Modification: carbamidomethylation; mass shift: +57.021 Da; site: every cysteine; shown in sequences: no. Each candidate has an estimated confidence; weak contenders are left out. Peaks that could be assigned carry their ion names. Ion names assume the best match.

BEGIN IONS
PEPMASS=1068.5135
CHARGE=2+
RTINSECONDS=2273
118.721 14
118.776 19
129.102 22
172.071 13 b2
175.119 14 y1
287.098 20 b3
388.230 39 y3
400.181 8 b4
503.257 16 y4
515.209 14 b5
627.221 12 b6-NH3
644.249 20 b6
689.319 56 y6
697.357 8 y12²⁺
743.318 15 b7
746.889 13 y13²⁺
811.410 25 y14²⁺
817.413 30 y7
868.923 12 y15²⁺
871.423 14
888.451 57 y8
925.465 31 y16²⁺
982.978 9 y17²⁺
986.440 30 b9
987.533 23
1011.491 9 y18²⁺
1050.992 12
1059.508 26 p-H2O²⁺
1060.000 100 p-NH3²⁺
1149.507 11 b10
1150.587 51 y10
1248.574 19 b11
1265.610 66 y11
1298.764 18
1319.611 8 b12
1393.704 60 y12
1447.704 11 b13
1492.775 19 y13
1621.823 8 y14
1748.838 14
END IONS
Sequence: NGDLDEVKDYVAKGEDVNR
Probability: 99%
Modified residues: none
Explained intensity: 86%
Bond coverage: 16 of 18
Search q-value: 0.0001
From protein: Myotrophin (MTPN, P58546)
Organism: Homo sapiens
Order not fixed by the main ion series: G14-E15, V17-N18

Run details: The sample derives from Homo sapiens. Sample conditions: material: right atrium biopsy; clinical group: mitral valve regurgitation; fraction: 9. enzyme=trypsin. Peptides were fragmented with HCD and the spectra were recorded on Q Exactive.